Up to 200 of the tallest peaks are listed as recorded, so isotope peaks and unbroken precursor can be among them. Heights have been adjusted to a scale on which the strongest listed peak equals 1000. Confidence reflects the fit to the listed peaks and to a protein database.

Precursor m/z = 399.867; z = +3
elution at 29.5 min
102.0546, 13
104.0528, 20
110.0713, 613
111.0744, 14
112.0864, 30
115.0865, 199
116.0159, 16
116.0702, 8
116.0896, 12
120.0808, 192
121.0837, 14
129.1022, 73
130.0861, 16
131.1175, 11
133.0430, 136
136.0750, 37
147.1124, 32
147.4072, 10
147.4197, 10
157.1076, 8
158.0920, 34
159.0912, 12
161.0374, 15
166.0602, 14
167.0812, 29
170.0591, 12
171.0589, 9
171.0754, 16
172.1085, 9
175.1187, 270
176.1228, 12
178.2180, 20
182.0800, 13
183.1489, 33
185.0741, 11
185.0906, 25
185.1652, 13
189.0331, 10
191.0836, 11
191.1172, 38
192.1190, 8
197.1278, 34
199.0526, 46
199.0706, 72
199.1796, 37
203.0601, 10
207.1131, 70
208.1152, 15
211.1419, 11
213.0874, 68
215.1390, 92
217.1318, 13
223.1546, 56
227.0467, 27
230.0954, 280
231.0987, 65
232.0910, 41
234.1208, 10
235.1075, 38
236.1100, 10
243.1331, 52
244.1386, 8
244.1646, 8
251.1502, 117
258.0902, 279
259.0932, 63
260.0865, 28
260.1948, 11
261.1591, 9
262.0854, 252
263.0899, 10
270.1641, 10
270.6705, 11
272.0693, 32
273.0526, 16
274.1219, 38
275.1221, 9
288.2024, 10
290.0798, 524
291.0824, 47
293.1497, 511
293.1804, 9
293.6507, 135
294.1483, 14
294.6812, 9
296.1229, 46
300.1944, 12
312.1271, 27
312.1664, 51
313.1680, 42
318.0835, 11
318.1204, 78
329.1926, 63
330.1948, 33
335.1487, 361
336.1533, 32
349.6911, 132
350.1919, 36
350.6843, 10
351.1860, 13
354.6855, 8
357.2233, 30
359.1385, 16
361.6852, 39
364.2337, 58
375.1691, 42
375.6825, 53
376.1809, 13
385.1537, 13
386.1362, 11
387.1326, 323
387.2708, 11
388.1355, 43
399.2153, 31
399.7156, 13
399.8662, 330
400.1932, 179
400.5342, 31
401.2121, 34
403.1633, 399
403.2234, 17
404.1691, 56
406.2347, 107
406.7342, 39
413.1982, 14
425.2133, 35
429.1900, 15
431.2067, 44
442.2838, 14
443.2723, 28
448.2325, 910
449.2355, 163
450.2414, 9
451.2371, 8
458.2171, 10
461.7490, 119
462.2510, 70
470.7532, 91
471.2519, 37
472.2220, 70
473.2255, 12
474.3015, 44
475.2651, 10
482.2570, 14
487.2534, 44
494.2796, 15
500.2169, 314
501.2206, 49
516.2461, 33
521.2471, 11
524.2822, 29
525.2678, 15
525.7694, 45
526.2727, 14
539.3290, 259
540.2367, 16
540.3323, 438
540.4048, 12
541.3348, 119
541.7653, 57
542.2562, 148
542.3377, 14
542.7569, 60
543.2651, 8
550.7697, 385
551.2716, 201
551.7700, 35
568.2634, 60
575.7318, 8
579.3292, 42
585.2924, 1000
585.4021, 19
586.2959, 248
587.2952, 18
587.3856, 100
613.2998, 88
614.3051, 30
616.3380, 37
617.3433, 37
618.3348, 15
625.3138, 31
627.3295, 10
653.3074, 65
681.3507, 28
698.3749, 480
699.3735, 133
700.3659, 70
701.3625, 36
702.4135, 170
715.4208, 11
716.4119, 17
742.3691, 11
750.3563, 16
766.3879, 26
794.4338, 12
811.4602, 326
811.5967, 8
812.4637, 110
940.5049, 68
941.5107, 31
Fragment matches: 175.12 -> y1 +R; 335.15 -> y2 +C[Carbamidomethyl]; 448.23 -> y3 +L; 585.29 -> y4 +H; 293.15 -> y4 2+; 698.37 -> y5 +L; 349.69 -> y5 2+; 811.46 -> y6 +L; 406.23 -> y6 2+; 940.50 -> y7 +E; 470.75 -> y7 2+; 550.77 -> y8 2+ +C[Carbamidomethyl]; 258.09 -> b2 +PC[Carbamidomethyl]; 387.13 -> b3 +E; 500.22 -> b4 +L; 613.30 -> b5 +L; 750.36 -> b6 +H; 375.68 -> b6 2+; 157.11 -> y1-H2O; 158.09 -> y1-NH3; 318.12 -> y2-NH3; 431.21 -> y3-NH3; 568.26 -> y4-NH3; 681.35 -> y5-NH3; 794.43 -> y6-NH3; 461.75 -> y7-H2O 2+; 541.77 -> y8-H2O 2+; 542.26 -> y8-NH3 2+; 230.10 -> a2; 359.14 -> a3; 472.22 -> a4; 399.87 -> precursor 3+; 215.14 -> int EL-CO; 223.15 -> int LH-CO; 243.13 -> int EL; 251.15 -> int LH; 262.09 -> int C[Carbamidomethyl]E-CO; 272.07 -> int C[Carbamidomethyl]E-H2O; 274.12 -> int LC[Carbamidomethyl]; 290.08 -> int C[Carbamidomethyl]E; 364.23 -> int LLH; 385.15 -> int C[Carbamidomethyl]EL-H2O; 403.16 -> int C[Carbamidomethyl]EL; 516.25 -> int C[Carbamidomethyl]ELL; 102.05 -> imm. E; 110.07 -> imm. H; 112.09 -> imm. R-NH3; 133.04 -> imm. C(cam); 111.07 -> imm. H isotope; 176.12 -> y1 isotope; 231.10 -> a2 isotope; 244.14 -> int EL isotope; 259.09 -> b2 isotope; 263.09 -> int C[Carbamidomethyl]E-CO isotope; 275.12 -> int LC[Carbamidomethyl] isotope; 291.08 -> int C[Carbamidomethyl]E isotope; 293.65 -> y4 2+ isotope; 294.15 -> y4 2+ 2nd isotope; 336.15 -> y2 isotope; 350.19 -> y5 2+ isotope; 376.18 -> b6 2+ isotope; 388.14 -> b3 isotope; 404.17 -> int C[Carbamidomethyl]EL isotope; 406.73 -> y6 2+ isotope; 449.24 -> y3 isotope; 450.24 -> y3 2nd isotope; 462.25 -> y7-H2O 2+ isotope; 471.25 -> y7 2+ isotope; 473.23 -> a4 isotope; 501.22 -> b4 isotope; 542.76 -> y8-NH3 2+ isotope; 543.27 -> y8-NH3 2+ 2nd isotope; 551.27 -> y8 2+ isotope; 551.77 -> y8 2+ 2nd isotope; 586.30 -> y4 isotope; 587.30 -> y4 2nd isotope; 614.31 -> b5 isotope; 699.37 -> y5 isotope; 700.37 -> y5 2nd isotope; 701.36 -> y5 3rd isotope; 812.46 -> y6 isotope; 941.51 -> y7 isotope
Suggested sequence: PC[Carbamidomethyl]ELLHLC[Carbamidomethyl]R (confidence 99%)
Monoisotopic mass: 1196.5794 Da
Order taken from the database: none

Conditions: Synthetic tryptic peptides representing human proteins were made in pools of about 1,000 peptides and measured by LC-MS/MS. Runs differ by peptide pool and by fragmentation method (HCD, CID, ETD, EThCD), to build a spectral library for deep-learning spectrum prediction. Sample details: run type: standard; material: synthetic tryptic peptide pool. MS2 spectra: HCD, acquired on Orbitrap Fusion ETD. No biological sample was used; the peptides were synthesised.